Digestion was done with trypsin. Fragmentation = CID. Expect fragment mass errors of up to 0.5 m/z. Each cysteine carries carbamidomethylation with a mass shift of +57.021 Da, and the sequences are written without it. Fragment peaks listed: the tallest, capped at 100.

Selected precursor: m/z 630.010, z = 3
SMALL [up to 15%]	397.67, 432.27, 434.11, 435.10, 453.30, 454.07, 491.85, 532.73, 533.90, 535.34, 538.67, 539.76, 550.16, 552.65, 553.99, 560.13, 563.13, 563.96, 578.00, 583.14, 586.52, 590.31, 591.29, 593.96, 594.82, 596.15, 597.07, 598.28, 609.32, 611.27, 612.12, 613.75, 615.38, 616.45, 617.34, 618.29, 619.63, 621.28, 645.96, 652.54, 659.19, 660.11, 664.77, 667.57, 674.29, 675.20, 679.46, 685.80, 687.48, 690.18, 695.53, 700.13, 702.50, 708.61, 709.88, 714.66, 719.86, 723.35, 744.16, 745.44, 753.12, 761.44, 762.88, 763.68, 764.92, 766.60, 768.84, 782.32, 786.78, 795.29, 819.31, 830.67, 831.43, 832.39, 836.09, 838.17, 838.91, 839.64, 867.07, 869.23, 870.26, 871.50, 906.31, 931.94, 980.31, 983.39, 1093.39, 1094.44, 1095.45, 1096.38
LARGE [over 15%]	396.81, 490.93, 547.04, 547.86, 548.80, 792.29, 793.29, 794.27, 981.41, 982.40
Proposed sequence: LVLLDLSDISCVQDVAK (90%)
Elemental formula: C82H142N20O28S; Calculated monoisotopic mass: 1887.0023 Da; Backbone bonds with an ion: 4 of 16; Order not fixed by the main ion series: L1-D8, C11-V12, Q13-K17
Marked peaks: y5 (560.13); y7 (819.31); b8 (869.23); b8 iso1 (870.26); y8 (906.31)